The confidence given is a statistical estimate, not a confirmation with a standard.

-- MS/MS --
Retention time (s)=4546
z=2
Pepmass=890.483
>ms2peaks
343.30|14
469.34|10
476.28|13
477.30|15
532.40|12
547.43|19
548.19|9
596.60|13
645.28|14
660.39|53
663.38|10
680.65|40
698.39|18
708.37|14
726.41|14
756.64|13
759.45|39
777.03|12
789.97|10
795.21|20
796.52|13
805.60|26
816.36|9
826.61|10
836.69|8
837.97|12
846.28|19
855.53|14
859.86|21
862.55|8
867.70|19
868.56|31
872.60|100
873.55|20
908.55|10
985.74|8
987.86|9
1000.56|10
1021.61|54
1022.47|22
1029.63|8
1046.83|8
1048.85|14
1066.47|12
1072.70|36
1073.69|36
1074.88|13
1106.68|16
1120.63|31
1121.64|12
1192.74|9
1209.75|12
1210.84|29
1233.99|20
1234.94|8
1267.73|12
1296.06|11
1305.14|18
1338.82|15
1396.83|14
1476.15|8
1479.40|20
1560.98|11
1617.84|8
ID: AVVN(+0.98)GEHSLLVLAGAGSGK
Match confidence: 0.90
PTMs: deamidation on N4 | Elemental formula: C77H130N22O26 | Cleavages seen: 11 of 18 | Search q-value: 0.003
Explained peaks:
* 476.28 = y6
* 547.43 = y7
* 660.39 = y8
* 698.39 = y15²⁺
* 708.37 = b7
* 759.45 = y9
* 805.60 = y17²⁺
* 872.60 = y10
* 873.55 = y10 iso1
* 908.55 = b9
* 985.74 = y11
* 1021.61 = b10
* 1022.47 = b10 iso1
* 1072.70 = y12
* 1120.63 = b11
* 1121.64 = b11 iso1
* 1192.74 = y13-NH3
* 1209.75 = y13
* 1338.82 = y14

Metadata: Proteolysis was carried out with trypsin. Tandem mass spectra were obtained by CID. The fragment scans are low resolution (about ±0.5 m/z).